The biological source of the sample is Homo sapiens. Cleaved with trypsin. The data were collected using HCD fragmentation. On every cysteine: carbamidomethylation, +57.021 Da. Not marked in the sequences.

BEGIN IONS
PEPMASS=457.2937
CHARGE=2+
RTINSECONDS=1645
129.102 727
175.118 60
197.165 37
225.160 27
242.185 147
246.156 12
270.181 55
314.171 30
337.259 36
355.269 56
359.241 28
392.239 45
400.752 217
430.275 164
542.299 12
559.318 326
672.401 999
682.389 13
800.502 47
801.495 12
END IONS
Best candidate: LKLEAIAR
Certainty: 99%
Alternative assignments: none
PTMs: none
Mass error: -3.1 ppm
Bond coverage: 7 of 7
Organism: Homo sapiens
Measured neutral mass: 912.573 Da
Stretches of unproven order: none
Ion assignments: 175.12 -> y1, 246.16 -> y2, 359.24 -> y3, 430.28 -> y4, 559.32 -> y5, 672.40 -> y6, 800.50 -> y7, 400.75 -> y7 2+, 242.19 -> b2, 355.27 -> b3, 392.24 -> y7-NH3 2+, 225.16 -> b2-NH3, 337.26 -> b3-H2O, 314.17 -> int(LEA)